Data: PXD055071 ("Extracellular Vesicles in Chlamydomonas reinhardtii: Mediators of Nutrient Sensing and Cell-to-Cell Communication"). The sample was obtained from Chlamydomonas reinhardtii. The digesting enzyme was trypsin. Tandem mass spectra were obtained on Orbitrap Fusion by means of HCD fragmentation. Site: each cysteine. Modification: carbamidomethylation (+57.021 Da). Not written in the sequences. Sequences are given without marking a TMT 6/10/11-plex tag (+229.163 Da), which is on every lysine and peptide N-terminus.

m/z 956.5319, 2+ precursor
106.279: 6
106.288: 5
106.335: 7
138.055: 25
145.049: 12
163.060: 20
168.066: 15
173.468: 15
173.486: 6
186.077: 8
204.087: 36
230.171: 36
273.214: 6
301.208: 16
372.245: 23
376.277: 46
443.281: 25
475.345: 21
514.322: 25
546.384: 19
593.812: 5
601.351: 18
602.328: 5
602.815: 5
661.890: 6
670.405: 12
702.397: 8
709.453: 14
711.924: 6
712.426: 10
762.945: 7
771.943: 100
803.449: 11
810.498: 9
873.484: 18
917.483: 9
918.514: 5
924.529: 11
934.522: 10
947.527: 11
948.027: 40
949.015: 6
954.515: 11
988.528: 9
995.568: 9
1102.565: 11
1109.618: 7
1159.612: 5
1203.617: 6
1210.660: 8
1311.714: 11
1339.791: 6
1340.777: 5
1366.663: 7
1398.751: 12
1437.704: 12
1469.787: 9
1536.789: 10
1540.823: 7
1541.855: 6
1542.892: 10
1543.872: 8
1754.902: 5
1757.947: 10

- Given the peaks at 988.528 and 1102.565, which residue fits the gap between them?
  Gap 114.037: asparagine (N), residue mass 114.043.

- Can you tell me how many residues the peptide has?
  Number of residues: 15.

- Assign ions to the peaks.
  376.28: y1
475.35: y2
546.38: y3
709.45: y4
810.50: y5
924.53: y6
995.57: y7
1109.62: y8
1210.66: y9
1311.71: y10
1398.75: y11
1469.79: y12
1540.82: y13
301.21: b1
372.25: b2
443.28: b3
514.32: b4
601.35: b5
702.40: b6
803.45: b7
917.48: b8
988.53: b9
1102.57: b10
1203.62: b11
1366.66: b12
1437.70: b13
1536.79: b14
273.21: a1
947.53: parent-H2O++
948.03: parent-NH3++
230.17: whole tag

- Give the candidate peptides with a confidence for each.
  AAAASTTNANTYAVK
ID confidence: high
Could also be: nothing close

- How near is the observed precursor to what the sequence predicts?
  Against the calculated m/z of 956.5306, the error is +1.3 ppm.

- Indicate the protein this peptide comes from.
  Uncharacterized protein (CHLRE_09g392867v5, A0A2K3DCH9), residues 2312 to 2326; number of other genes with the same peptide: 1.